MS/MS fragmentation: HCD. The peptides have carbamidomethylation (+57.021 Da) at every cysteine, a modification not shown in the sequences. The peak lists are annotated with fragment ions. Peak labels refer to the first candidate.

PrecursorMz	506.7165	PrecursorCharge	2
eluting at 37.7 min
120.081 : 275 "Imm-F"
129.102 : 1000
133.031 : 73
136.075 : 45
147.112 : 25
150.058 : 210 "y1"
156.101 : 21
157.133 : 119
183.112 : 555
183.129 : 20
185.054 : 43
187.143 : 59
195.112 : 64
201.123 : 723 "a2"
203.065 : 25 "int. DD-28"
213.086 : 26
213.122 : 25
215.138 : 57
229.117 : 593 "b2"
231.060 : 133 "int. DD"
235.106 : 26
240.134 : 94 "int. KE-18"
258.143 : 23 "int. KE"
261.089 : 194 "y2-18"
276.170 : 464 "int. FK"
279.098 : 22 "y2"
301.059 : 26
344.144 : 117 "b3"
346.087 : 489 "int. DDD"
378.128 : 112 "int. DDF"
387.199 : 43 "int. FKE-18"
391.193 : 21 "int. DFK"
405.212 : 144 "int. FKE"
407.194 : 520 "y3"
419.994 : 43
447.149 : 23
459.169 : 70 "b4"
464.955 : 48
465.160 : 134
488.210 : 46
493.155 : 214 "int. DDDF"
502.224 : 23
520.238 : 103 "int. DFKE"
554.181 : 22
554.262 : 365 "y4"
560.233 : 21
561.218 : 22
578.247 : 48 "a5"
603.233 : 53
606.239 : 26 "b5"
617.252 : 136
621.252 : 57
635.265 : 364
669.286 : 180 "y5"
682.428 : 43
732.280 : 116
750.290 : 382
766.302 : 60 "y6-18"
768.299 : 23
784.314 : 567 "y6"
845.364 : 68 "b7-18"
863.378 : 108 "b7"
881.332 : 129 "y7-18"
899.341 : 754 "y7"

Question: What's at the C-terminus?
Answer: M (methionine).

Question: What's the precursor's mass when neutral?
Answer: The value is 1011.418 Da, the product of (m/z − 1.00728) and 2.

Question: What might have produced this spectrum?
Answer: LDDDFKEM
Assignment confidence: firm

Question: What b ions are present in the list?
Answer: b2, b3, b4, b5 and b7.

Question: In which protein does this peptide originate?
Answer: Endophilin-A2 (SH3GL1, Q99961), residues 29 to 36; it is shared, with other genes numbering 1.

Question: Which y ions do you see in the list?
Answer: y1, y2, y3, y4, y5, y6 and y7.

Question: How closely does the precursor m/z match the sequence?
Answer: From the calculated m/z, 506.7182, an error of -3.4 ppm follows.